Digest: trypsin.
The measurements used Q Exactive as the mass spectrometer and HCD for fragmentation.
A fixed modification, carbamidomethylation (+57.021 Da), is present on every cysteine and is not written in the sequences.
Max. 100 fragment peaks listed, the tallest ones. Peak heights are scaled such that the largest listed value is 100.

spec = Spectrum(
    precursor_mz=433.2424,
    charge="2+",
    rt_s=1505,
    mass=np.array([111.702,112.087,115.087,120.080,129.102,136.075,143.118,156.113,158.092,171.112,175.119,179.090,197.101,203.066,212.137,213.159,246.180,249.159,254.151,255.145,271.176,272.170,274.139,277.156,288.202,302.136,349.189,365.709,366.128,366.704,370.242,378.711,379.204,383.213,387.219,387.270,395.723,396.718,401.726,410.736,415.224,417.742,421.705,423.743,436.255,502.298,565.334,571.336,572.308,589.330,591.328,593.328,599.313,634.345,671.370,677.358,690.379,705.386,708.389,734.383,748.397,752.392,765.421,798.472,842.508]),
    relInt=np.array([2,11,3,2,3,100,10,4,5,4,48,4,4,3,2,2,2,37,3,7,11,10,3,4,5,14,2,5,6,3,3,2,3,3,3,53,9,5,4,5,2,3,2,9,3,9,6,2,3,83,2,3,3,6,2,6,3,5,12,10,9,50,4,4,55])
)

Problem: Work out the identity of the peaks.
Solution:
| m/z | ion |
|---|---|
| 175.119 | y1 |
| 288.202 | y2 |
| 387.270 | y3 |
| 502.298 | y4 |
| 589.330 | y5 |
| 752.392 | y6 |
| 277.156 | b2 |
| 158.092 | y1-NH3 |
| 271.176 | y2-NH3 |
| 370.242 | y3-NH3 |
| 572.308 | y5-NH3 |
| 734.383 | y6-H2O |
| 249.159 | a2 |
| 203.066 | internal-SD |
| 213.159 | internal-VL |
| 302.136 | internal-SDV |
| 366.128 | internal-YSD |
| 112.087 | imm(R-NH3) |
| 136.075 | imm(Y) |

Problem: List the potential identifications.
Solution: IYSDVLR
Confidence: almost certain

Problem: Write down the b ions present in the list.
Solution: b2.

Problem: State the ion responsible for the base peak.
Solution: That's imm(Y) at m/z 136.075, in other words the immonium ion of tyrosine.

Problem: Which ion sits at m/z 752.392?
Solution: m/z 752.392 corresponds to y6, i.e. the last 6 residues (YSDVLR), charge 1+.